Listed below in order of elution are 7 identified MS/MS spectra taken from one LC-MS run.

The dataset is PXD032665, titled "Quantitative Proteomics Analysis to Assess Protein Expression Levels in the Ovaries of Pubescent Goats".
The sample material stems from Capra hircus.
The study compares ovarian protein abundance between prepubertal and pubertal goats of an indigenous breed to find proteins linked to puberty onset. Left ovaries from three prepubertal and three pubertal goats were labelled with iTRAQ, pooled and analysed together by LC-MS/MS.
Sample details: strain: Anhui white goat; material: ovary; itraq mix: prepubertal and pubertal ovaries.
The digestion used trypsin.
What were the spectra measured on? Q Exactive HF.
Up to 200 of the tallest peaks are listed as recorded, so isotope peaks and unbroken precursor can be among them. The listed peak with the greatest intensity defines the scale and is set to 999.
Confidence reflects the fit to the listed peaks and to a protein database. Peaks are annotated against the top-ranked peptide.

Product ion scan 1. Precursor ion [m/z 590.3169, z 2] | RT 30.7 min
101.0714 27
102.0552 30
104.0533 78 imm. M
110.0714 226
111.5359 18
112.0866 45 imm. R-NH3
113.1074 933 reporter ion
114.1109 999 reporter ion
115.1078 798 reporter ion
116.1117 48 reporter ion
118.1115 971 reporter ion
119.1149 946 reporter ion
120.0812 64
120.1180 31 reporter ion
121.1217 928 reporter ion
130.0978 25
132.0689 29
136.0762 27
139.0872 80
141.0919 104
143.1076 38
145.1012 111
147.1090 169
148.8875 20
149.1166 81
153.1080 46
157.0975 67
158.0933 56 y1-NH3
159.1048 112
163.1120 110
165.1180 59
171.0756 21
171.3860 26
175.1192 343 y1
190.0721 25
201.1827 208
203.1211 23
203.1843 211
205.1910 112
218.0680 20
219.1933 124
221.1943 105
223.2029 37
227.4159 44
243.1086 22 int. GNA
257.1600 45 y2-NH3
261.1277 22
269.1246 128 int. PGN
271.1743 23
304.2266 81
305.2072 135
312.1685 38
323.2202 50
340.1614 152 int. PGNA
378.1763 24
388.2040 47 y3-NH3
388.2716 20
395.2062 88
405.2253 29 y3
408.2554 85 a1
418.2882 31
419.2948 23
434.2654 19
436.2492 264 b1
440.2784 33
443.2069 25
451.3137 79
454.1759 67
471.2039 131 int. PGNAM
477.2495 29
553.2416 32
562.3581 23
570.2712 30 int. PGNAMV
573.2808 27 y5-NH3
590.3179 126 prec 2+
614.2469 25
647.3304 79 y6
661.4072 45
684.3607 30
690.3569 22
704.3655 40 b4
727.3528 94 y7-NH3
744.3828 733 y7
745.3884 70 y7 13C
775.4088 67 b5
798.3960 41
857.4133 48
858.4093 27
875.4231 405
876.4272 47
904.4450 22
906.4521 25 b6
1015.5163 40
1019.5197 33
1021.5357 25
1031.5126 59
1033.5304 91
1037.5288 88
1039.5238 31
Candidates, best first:
- (+304.21)-MPGNAMVR 0.99
Precursor mass error: -1.2 ppm; Share of listed intensity explained: 66%; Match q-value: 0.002

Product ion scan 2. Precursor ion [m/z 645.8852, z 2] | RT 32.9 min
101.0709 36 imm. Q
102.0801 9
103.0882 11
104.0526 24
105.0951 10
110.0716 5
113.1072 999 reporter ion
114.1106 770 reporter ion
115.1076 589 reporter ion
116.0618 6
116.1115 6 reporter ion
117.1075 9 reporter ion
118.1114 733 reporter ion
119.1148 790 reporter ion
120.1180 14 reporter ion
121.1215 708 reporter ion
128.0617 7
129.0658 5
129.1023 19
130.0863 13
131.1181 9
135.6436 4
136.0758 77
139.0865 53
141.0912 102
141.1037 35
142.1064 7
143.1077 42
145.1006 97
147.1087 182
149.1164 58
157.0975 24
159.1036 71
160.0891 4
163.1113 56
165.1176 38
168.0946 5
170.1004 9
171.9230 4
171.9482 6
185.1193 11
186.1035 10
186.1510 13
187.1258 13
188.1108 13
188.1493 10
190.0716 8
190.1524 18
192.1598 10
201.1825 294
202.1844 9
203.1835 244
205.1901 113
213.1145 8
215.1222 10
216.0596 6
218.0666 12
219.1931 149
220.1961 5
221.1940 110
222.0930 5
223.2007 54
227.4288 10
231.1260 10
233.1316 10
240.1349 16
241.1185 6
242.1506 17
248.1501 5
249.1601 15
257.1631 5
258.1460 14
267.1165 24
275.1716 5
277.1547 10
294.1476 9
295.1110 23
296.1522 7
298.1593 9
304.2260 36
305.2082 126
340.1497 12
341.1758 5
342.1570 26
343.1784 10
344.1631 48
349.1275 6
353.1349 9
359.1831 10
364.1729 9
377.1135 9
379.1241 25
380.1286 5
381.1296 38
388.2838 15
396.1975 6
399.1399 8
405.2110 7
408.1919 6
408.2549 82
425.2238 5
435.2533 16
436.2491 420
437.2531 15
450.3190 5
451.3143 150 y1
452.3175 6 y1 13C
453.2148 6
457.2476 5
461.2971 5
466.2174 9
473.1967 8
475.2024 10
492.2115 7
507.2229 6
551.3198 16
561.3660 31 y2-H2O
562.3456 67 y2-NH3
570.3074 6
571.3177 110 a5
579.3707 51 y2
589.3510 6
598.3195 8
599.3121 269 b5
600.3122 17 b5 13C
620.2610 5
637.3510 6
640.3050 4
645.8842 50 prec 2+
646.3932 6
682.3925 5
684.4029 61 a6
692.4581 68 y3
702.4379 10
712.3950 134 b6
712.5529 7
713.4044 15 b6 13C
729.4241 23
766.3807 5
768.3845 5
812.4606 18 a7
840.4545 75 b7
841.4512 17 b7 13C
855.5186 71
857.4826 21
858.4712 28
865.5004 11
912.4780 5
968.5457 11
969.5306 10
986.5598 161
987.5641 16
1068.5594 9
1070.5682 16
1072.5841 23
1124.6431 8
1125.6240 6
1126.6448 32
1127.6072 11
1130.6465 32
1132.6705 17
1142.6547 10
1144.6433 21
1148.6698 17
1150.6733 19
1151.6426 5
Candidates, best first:
- (+42.01)-ERASLIQK(+304.21) 0.85
- something unlisted 0.15
Precursor mass error: -4.0 ppm; Share of listed intensity explained: 59%; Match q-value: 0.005

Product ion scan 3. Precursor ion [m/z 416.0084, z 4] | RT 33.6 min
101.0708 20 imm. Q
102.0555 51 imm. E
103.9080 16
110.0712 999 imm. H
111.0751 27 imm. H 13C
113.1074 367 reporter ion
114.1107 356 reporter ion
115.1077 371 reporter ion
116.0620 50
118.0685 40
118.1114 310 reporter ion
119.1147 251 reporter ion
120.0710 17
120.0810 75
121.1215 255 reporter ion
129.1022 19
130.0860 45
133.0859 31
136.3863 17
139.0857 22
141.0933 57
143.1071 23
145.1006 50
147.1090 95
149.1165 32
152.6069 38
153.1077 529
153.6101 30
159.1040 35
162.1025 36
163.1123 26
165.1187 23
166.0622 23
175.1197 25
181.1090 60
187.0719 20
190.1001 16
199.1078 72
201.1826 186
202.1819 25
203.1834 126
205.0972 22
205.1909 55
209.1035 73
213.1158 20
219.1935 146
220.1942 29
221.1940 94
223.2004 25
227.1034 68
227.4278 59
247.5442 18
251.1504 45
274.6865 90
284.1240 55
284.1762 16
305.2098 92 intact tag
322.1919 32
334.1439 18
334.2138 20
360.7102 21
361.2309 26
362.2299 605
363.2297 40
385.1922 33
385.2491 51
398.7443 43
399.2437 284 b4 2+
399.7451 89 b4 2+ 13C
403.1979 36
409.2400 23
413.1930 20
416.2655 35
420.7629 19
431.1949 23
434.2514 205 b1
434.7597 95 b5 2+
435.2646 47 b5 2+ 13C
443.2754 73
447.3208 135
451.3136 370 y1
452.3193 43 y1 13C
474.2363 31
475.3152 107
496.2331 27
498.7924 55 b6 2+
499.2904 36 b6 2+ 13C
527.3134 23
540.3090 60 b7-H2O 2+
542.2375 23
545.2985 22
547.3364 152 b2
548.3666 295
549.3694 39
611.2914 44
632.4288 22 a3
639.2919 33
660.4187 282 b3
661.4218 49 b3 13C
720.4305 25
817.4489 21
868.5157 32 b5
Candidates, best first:
- (+304.21)-EILHAQTLK(+304.21) 0.99
Precursor mass error: -5.3 ppm; Share of listed intensity explained: 52%; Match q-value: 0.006

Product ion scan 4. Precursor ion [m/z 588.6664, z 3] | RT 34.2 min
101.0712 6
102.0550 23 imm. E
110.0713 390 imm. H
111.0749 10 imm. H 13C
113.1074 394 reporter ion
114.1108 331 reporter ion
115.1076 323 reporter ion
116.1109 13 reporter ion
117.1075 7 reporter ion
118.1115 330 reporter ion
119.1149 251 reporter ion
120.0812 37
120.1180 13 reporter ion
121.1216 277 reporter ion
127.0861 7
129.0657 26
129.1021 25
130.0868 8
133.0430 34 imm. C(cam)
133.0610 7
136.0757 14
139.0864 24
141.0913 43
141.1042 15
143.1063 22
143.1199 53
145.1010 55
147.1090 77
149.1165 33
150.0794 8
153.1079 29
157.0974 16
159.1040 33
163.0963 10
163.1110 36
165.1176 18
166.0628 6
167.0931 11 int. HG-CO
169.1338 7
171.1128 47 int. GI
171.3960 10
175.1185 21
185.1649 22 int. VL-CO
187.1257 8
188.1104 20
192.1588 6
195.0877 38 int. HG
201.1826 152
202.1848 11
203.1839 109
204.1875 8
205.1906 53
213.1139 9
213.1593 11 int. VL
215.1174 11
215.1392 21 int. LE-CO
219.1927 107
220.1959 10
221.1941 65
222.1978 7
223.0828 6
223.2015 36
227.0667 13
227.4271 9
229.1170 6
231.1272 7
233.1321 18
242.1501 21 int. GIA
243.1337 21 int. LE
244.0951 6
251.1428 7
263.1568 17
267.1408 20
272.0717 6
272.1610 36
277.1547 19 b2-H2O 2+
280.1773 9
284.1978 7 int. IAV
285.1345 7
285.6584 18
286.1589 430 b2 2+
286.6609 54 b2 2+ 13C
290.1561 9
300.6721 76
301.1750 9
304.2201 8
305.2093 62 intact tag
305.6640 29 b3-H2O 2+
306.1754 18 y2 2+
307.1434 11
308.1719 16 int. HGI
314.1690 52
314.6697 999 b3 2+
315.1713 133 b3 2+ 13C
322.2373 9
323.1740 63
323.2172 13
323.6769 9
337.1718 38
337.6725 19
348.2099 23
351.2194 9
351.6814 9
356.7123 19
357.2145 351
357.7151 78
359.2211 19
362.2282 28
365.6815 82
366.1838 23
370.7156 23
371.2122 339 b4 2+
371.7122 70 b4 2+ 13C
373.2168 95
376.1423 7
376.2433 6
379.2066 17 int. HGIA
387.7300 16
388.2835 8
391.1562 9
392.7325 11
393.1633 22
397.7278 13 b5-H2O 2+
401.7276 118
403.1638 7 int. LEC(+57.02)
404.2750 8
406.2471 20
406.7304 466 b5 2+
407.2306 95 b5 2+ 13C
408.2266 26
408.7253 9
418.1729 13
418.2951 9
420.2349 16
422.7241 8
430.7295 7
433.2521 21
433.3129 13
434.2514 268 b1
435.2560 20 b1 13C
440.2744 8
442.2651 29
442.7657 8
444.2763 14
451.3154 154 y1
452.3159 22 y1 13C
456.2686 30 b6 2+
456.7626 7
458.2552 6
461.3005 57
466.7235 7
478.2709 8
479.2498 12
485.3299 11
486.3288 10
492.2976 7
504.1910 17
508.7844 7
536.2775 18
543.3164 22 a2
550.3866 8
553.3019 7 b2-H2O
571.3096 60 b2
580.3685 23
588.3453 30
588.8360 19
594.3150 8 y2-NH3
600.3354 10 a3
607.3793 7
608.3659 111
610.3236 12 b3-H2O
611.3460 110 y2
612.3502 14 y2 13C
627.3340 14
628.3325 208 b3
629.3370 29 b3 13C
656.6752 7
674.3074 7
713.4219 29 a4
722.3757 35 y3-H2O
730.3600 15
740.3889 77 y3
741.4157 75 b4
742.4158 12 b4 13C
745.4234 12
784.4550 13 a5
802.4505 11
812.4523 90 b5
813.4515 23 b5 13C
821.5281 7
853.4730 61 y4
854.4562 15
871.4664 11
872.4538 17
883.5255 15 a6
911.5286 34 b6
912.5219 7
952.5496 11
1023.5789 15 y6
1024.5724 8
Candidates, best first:
- (+304.21)-EHGIAVLEC(+57.02)K(+304.21) 0.99
Precursor mass error: -5.0 ppm; Share of listed intensity explained: 66%; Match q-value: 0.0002

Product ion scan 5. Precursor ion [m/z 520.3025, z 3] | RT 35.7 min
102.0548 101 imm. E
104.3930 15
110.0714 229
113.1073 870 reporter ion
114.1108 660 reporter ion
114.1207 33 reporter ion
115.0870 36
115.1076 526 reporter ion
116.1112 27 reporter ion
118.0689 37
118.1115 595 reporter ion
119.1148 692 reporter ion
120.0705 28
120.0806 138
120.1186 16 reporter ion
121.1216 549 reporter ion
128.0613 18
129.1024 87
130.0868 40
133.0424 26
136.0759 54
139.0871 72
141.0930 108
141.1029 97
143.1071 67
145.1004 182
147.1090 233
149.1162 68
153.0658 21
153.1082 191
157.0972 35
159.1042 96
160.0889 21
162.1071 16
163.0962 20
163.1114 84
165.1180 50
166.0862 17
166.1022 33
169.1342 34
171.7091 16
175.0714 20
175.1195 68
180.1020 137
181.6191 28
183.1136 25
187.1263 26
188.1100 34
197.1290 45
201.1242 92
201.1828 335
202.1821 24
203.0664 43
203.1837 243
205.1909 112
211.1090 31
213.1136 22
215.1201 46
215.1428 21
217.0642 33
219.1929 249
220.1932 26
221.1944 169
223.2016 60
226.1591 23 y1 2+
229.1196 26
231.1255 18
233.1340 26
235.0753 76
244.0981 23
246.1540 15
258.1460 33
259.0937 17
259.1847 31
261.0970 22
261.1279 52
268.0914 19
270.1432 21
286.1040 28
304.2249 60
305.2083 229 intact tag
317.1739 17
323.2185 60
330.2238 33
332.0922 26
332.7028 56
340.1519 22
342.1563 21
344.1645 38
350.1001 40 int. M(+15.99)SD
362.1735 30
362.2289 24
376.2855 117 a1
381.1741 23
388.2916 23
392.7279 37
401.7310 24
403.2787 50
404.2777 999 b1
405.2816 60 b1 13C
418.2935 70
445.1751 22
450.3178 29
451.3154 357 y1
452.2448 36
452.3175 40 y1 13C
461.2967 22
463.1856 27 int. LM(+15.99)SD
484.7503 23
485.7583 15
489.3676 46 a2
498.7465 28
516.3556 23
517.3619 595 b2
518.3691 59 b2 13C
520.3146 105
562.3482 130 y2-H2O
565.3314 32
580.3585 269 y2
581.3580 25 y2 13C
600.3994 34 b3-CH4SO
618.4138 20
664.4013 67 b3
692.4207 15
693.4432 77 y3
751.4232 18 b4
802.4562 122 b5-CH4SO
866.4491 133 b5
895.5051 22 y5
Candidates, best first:
- (+304.21)-VLM(+15.99)SDIEK(+304.21) 0.99
Precursor mass error: -2.6 ppm; Share of listed intensity explained: 58%; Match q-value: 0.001

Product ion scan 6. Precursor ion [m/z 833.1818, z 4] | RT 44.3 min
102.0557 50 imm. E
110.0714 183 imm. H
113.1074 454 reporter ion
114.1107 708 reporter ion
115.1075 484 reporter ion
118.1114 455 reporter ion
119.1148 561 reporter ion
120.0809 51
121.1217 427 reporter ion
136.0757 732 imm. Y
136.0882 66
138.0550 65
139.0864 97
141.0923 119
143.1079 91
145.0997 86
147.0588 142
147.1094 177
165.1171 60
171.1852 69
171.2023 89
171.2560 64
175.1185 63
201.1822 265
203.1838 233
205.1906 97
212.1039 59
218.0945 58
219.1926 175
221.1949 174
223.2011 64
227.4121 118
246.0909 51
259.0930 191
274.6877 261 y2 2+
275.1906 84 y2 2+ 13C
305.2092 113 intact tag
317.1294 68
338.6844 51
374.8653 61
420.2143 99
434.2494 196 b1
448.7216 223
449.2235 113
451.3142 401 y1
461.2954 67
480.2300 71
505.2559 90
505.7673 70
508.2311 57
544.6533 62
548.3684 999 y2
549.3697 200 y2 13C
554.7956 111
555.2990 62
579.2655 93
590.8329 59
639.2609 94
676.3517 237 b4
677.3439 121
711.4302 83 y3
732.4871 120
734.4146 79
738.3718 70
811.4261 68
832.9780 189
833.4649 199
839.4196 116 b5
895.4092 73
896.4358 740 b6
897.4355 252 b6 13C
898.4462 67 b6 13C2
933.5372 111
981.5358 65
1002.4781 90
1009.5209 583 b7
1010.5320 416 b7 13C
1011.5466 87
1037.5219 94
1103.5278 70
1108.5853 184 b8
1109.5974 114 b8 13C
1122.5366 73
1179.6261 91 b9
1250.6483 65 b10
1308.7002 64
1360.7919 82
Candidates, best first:
- (+304.21)-EGGQYGLVAAC(+57.02)AAGGQGHAM(+15.99)IVEAYPK(+304.21) 0.90
Precursor mass error: +5.6 ppm; Share of listed intensity explained: 61%; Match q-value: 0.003

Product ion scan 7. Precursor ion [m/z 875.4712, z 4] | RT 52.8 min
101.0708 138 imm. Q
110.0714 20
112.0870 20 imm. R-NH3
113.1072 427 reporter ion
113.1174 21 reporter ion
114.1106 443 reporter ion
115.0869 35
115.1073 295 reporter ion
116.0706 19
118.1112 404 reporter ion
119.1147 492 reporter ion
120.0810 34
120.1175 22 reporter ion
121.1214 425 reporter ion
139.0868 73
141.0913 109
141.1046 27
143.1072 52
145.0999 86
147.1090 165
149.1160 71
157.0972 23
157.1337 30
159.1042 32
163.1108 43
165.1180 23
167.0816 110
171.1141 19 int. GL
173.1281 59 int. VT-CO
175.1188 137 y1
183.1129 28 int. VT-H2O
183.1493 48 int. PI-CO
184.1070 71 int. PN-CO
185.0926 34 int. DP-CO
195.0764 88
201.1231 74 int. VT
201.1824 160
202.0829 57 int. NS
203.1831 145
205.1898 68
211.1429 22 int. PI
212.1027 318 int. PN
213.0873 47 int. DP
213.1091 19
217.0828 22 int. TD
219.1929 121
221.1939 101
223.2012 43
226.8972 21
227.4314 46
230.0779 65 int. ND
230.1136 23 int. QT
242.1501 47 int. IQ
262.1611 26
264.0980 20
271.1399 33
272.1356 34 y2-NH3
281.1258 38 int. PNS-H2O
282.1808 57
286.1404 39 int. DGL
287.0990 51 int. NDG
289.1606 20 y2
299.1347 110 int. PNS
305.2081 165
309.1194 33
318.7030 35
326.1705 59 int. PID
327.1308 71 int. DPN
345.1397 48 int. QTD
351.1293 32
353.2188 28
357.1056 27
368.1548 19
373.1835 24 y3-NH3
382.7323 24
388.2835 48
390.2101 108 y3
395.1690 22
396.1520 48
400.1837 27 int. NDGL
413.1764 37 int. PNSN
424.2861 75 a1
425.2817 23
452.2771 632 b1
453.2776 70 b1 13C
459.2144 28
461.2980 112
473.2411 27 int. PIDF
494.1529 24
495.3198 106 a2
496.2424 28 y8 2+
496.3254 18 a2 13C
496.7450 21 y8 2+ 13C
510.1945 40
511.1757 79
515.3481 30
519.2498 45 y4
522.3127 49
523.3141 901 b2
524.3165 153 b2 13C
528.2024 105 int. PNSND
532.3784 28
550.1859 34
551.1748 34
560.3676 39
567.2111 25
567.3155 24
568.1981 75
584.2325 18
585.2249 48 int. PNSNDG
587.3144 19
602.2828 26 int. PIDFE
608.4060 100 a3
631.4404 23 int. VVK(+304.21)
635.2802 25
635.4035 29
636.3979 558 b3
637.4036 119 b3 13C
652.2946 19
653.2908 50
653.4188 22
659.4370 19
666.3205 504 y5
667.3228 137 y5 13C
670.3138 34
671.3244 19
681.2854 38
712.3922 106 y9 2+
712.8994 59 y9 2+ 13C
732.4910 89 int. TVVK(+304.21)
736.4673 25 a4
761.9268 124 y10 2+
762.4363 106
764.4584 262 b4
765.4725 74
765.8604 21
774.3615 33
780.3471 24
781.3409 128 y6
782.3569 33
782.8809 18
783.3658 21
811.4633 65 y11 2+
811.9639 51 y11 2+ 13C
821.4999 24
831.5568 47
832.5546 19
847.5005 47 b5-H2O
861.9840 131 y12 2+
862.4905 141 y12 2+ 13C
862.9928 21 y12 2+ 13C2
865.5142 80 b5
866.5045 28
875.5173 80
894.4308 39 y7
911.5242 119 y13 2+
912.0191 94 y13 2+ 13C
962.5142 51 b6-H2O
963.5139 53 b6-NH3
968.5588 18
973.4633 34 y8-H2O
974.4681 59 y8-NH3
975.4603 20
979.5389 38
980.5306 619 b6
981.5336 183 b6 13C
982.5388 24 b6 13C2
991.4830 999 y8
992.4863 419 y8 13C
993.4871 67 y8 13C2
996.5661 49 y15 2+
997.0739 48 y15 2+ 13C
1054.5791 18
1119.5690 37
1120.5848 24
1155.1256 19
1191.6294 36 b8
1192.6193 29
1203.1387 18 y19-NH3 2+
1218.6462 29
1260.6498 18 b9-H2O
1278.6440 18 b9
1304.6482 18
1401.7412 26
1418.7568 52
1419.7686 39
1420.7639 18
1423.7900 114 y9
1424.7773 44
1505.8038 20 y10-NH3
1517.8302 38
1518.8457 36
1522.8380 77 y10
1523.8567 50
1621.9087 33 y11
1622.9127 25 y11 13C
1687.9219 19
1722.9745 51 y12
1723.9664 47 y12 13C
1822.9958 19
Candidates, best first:
- (+304.21)-FAIQTDPNSNDGLVTVVK(+304.21)PIDFETNR 0.99
Precursor mass error: -1.7 ppm; Share of listed intensity explained: 74%; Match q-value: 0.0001